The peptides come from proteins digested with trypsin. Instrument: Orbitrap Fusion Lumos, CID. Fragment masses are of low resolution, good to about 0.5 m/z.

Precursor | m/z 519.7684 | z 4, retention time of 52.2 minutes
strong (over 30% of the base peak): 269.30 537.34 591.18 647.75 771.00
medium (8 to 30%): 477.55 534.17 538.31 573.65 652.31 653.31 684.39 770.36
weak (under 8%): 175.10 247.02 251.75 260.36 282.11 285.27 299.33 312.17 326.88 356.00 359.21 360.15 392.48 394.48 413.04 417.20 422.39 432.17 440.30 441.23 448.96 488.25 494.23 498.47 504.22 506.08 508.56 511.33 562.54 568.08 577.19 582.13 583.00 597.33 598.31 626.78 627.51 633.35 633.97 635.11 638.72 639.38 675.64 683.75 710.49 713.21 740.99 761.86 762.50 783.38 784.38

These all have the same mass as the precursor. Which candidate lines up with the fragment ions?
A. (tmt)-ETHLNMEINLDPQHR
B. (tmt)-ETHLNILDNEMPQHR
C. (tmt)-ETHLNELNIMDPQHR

It is C, (tmt)-ETHLNELNIMDPQHR. Matched ions (b and y): 20 for A, 18 for B and 29 for C.

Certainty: very high, 99%
Peak labels:
175.10,y1
269.30,y4²⁺
312.17,y2
359.21,b1
440.30,y3
441.23,y3 iso1
477.55,b6²⁺
534.17,b7²⁺ or y13-NH3³⁺
537.34,y4
538.31,y4 iso1
573.65,y14³⁺
591.18,b8²⁺
597.33,b3
598.31,b3 iso1
626.78,y10²⁺
647.75,b9²⁺
652.31,y5
653.31,y5 iso1
770.36,b11²⁺
783.38,y6
784.38,y6 iso1